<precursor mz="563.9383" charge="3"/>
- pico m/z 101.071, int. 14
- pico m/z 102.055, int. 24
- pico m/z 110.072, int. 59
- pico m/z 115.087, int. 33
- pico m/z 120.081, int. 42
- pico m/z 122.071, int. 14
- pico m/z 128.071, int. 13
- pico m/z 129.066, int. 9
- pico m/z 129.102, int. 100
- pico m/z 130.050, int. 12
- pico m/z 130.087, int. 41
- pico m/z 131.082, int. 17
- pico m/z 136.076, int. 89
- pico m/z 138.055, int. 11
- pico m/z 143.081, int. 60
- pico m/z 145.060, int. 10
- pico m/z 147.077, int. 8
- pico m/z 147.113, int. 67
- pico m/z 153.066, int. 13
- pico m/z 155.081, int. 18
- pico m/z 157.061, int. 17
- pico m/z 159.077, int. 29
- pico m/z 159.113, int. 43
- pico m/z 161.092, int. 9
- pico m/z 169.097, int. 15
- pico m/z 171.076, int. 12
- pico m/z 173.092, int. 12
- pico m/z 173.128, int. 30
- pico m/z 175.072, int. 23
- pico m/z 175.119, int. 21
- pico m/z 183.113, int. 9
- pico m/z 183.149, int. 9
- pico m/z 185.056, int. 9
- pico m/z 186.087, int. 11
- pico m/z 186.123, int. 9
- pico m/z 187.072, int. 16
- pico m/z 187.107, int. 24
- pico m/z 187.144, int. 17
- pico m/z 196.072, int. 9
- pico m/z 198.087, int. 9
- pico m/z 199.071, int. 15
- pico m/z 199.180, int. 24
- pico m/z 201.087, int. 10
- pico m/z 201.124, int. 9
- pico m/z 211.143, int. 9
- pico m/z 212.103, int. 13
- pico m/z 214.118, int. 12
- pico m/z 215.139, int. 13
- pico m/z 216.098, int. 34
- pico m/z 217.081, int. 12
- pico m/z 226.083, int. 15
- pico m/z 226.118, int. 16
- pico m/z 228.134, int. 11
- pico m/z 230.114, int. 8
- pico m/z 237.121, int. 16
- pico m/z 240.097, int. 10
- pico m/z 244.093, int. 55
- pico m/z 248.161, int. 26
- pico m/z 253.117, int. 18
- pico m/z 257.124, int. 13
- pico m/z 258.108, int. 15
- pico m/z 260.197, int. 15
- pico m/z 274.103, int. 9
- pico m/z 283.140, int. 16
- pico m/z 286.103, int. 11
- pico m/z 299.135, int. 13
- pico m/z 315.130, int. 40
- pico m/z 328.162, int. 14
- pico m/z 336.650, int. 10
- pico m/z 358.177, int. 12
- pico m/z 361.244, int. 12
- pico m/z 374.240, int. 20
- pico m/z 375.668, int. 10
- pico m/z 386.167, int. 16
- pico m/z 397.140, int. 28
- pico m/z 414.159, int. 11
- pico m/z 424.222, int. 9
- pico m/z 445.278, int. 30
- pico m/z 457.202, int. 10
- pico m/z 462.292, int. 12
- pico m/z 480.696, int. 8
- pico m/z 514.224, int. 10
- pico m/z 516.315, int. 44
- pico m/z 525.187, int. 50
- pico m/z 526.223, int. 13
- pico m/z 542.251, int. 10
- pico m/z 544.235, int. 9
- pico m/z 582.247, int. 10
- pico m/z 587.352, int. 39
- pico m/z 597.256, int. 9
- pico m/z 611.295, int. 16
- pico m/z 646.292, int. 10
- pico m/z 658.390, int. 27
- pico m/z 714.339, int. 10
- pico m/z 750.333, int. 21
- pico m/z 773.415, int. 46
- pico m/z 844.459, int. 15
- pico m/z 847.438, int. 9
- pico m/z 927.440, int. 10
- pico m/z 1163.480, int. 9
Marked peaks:
ion	m/z
y_1	147.113
y_2	260.197
y_3	374.240
y_4	445.278
y_5	516.315
y_6	587.352
y_7	658.390
y_8	773.415
y_9	844.459
b_2	244.093
b_3	315.130
b_4	386.167
b_5	457.202
b_6	544.235
y_1-H2O	129.102
y_1-NH3	130.087
b_2-H2O	226.083
b_6-H2O	526.223
a_2	216.098
int AAS-H2O	212.103
int AAA	214.118
int AAS	230.114
int AAN	257.124
int ADA	258.108
int SAD	274.103
int AAAN	328.162
E immonium	102.055
Proposed peptides:
1. NEAAASAGSSADAAAANIK, 99%
PTMs: none
Formula: C67H112N22O29
Calculated mass: 1688.7966 Da
Mass error: -2.1 ppm
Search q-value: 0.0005
Protein's organism: Drosophila melanogaster
Observed mass: 1688.793 Da
Residues the ladder does not order: N1-E2, A7-S10

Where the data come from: The sample material stems from Drosophila melanogaster. Digestion protease: trypsin. The spectra come from Q Exactive, and fragmentation was by HCD.